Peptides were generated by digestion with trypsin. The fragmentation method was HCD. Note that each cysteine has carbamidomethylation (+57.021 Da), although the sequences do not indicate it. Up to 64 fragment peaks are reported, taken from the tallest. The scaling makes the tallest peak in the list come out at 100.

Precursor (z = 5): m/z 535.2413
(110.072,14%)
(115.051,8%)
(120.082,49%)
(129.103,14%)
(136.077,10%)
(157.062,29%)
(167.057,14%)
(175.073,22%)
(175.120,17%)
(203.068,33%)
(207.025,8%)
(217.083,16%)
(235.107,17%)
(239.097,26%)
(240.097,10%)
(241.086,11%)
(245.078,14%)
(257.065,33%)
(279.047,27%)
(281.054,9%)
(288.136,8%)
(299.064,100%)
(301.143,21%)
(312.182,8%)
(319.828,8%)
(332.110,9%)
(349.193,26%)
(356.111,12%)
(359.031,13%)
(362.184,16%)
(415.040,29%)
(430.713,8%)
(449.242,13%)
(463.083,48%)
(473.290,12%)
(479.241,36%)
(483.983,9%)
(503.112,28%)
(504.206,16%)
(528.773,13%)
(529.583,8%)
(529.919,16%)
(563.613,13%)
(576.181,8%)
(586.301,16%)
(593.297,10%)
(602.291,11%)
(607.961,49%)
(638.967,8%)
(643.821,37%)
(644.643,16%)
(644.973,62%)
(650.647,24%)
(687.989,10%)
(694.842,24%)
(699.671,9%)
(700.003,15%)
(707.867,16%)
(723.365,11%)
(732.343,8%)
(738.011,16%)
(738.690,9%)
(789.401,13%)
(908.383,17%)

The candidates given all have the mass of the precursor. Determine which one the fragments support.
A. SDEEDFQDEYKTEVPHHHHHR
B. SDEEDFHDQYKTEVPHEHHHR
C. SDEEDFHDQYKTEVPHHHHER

SDEEDFQDEYKTEVPHHHHHR, labeled A. Matched ions (b and y): 21 for A, 10 for B and 7 for C.

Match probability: 99%
Annotated peaks: 175.120 y1, 312.182 y2, 449.242 y3, 586.301 y4, 723.365 y5, 362.184 y5^2+, 430.713 y6^2+, 479.241 y7^2+, 319.828 y7^3+, 528.773 y8^2+, 593.297 y9^2+, 643.821 y10^2+, 707.867 y11^2+, 789.401 y12^2+, 607.961 y14^3+, 650.647 y15^3+, 699.671 y16^3+, 738.011 y17^3+, 203.068 b2, 332.110 b3, 576.181 b5, 175.073 a2, 110.072 immonium H, 120.082 immonium F, 136.077 immonium Y, 700.003 y16^3+ 13C